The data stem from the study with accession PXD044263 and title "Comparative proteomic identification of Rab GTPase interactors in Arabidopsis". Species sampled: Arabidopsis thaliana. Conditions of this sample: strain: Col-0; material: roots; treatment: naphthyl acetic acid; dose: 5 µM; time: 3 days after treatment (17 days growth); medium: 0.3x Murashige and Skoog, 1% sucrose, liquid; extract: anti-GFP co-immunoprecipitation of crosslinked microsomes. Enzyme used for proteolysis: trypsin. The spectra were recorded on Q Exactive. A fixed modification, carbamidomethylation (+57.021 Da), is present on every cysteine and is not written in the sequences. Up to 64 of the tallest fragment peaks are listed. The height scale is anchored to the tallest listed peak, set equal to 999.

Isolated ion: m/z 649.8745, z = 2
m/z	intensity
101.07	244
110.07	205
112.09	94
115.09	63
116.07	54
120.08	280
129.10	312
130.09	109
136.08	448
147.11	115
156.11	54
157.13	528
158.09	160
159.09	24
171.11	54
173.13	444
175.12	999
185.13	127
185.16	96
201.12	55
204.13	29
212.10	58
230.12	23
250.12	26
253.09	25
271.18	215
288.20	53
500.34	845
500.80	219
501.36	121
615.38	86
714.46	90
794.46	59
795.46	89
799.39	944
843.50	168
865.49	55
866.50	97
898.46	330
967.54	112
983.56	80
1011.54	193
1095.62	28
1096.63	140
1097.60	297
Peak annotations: [(112.09, "Imm-R-NH3"), (157.13, "a2"), (158.09, "y1-NH3"), (175.12, "y1"), (185.13, "b2"), (271.18, "y2-NH3"), (288.20, "y2"), (615.38, "y5"), (714.46, "y6"), (799.39, "b7"), (843.50, "y7"), (898.46, "b8"), (1011.54, "b9"), (1097.60, "y9-NH3")]
Best hit: AIDREVDVILR
Match confidence: 99%
Runners-up: -
Theoretical neutral mass: 1297.7354 Da; Cleavages seen: 8 of 10; Observed mass: 1297.734 Da